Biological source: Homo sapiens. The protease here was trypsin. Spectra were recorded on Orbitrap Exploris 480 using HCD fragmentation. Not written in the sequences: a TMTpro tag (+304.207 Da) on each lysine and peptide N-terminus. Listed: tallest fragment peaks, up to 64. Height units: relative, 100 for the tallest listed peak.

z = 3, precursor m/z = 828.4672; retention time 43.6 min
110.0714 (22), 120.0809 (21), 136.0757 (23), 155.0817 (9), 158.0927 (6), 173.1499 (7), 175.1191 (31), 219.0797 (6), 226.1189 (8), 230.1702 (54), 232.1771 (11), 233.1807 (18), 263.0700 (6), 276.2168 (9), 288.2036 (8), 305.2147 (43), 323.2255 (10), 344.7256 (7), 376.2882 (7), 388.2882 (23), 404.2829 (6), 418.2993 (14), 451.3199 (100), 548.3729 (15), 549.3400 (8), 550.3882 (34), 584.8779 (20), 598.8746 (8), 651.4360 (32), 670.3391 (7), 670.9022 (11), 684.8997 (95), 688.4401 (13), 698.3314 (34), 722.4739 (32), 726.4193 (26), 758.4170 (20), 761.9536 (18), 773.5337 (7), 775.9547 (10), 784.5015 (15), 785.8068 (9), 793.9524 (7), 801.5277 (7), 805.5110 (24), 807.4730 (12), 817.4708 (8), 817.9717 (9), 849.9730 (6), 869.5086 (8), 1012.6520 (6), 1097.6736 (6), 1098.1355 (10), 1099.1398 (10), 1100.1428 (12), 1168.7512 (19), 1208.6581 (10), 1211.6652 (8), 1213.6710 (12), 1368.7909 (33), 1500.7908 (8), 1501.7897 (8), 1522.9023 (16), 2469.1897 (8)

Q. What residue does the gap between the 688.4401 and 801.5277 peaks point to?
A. Observed 113.0876, residue mass 113.0841, matched to leucine or isoleucine (L/I).

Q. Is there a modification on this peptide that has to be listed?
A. Yes, it has oxidation on M12 and oxidation on M14.

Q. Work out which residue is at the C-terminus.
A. K, lysine.

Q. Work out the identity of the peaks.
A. y1 +K 451.3199, y2 +V 550.3882, y3 +T 651.4360, y4 +A 722.4739, y5 +M[Oxidation] 869.5086, b1 +L 418.2993, b3 +NR 688.4401, b3++ 344.7256, b4 +L 801.5277, b8 1097.6736, b8++ 549.3400, b9++ +V 598.8746, b11 +GD 1368.7909, b11++ 684.8997, b12++ +M[Oxidation] 758.4170, y5-CH4SO 805.5110, b4-NH3 784.5015, a4 773.5337, whole tag 305.2147

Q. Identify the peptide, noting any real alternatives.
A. LNRLPAAGVGDM[Oxidation]VM[Oxidation]ATVK
Conf.: 0.99
Competing matches: none found

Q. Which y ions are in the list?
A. y1, y2, y3, y4 and y5.

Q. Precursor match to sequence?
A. Computed m/z 828.4705, giving -4.0 ppm error.

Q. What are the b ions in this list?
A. b1, b3, b4, b8, b9, b11 and b12.